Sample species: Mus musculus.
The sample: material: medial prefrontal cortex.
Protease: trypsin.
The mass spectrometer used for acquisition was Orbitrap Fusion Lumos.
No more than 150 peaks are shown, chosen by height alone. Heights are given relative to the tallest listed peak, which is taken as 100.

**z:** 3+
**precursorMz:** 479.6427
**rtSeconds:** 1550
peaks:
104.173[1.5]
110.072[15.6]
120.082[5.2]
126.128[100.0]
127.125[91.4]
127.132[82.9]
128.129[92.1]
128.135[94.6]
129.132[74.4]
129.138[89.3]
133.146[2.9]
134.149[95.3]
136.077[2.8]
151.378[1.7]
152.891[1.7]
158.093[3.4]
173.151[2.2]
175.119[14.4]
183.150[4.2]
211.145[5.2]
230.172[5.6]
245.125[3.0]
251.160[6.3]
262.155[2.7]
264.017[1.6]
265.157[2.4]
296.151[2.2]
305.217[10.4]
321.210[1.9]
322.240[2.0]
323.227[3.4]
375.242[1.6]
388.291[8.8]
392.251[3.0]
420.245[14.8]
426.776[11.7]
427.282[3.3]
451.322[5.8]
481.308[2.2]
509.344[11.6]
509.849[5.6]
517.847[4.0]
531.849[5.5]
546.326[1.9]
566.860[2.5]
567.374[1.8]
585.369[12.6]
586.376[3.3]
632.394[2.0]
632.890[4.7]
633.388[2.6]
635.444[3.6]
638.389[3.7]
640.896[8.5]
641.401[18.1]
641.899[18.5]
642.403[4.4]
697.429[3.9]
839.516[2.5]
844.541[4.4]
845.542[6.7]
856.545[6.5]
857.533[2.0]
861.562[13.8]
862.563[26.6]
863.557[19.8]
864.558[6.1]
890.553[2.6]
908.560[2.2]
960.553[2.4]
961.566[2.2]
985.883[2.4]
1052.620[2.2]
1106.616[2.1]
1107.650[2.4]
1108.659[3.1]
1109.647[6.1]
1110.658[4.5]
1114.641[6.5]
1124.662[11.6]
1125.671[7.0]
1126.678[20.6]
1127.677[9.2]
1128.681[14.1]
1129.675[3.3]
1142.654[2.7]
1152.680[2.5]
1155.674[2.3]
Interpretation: (+304.21)-DK(+304.21)PLISR (0.98)
Modified residues: a TMTpro tag on the N-terminus and a TMTpro tag on K2
Molecular formula: C52[13C]14H115N13[15N]4O17
Calculated monoisotopic mass: 1435.9008 Da
Bond coverage: 5 of 6
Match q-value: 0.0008
Precursor neutral mass: 1435.906 Da
Residues whose order the peaks leave open: P3-L4
Peak identities: 126.128 -> reporter; 127.125 -> reporter; 127.132 -> reporter; 128.129 -> reporter; 128.135 -> reporter; 129.132 -> reporter; 129.138 -> reporter; 133.146 -> reporter; 134.149 -> reporter; 158.093 -> y_1-NH3; 175.119 -> y_1; 245.125 -> y_2-NH3; 262.155 -> y_2; 305.217 -> whole tag; 375.242 -> y_3; 392.251 -> a_1; 420.245 -> b_1; 426.776 -> b_2 2+; 427.282 -> b_2 2+ 13C; 509.344 -> y_6 2+; 509.849 -> y_6 2+ 13C; 531.849 -> b_4 2+; 567.374 -> y_5-H2O; 585.369 -> y_5; 586.376 -> y_5 13C